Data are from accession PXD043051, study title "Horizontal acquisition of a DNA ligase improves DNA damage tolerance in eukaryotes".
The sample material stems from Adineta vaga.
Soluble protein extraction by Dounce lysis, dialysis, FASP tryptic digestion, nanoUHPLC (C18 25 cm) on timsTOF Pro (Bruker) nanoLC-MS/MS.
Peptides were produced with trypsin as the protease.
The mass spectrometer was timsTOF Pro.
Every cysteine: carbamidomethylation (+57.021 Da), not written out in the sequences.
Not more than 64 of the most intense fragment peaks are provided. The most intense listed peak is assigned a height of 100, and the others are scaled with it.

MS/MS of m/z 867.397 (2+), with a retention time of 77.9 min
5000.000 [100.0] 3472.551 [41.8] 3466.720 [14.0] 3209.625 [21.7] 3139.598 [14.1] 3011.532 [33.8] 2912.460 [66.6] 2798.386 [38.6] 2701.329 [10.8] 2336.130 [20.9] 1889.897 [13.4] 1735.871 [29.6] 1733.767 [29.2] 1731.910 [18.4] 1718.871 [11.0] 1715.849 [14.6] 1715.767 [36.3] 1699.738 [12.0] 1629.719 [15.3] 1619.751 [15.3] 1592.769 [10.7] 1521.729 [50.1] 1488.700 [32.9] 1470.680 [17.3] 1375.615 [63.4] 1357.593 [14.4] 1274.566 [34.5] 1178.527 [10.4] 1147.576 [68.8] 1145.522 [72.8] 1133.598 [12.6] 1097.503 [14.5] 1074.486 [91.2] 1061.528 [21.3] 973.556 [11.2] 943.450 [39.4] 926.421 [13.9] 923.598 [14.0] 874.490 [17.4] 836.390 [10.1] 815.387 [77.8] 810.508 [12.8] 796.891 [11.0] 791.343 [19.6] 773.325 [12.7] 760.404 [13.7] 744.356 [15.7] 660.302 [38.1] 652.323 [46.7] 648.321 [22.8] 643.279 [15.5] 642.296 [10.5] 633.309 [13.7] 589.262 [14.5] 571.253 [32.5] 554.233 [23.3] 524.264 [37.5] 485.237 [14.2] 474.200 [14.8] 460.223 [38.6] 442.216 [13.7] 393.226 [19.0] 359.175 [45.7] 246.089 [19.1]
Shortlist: {"NMLTEAMQYQMFAR": "high"}
Modifications: none | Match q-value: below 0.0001 | Neutral mass: 1732.779 Da
Assigned peaks:
| m/z | ion |
|---|---|
| 393.226 | y3 |
| 524.264 | y4 |
| 652.323 | y5 |
| 815.387 | y6 |
| 943.450 | y7 |
| 1074.486 | y8 |
| 1145.522 | y9 |
| 1274.566 | y10 |
| 1375.615 | y11 |
| 1488.700 | y12 |
| 1619.751 | y13 |
| 246.089 | b2 |
| 359.175 | b3 |
| 460.223 | b4 |
| 589.262 | b5 |
| 660.302 | b6 |
| 791.343 | b7 |
| 926.421 | y7-NH3 |
| 1357.593 | y11-H2O |
| 1470.680 | y12-H2O |
| 442.216 | b4-H2O |
| 571.253 | b5-H2O |
| 642.296 | b6-H2O |
| 643.279 | b6-NH3 |
| 773.325 | b7-H2O |